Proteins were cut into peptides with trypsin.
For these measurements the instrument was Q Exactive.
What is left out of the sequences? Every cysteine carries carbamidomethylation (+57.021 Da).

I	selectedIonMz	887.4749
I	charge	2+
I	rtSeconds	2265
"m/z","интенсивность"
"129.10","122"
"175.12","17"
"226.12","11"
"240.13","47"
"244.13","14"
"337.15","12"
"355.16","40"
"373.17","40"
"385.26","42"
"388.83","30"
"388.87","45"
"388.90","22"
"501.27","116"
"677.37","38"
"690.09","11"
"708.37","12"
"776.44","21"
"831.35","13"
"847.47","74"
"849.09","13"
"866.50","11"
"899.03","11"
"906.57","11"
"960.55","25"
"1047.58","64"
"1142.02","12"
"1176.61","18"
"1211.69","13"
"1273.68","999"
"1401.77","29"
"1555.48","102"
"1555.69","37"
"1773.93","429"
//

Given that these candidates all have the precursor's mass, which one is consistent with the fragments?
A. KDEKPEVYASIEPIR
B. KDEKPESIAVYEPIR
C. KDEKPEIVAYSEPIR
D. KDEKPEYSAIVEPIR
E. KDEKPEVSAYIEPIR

The answer is KDEKPESIAVYEPIR, option B. Count of matched b and y ions: 9 for A, 13 for B, 9 for C, 9 for D and 9 for E.

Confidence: high
Explained peaks:
1273.68 y11
501.27 b4
847.47 y7
1047.58 y9
385.26 y3
373.17 b3
355.16 b3-H2O
677.37 y5
1401.77 y12
960.55 y8
776.44 y6
1176.61 y10
175.12 y1
244.13 b2
226.12 b2-H2O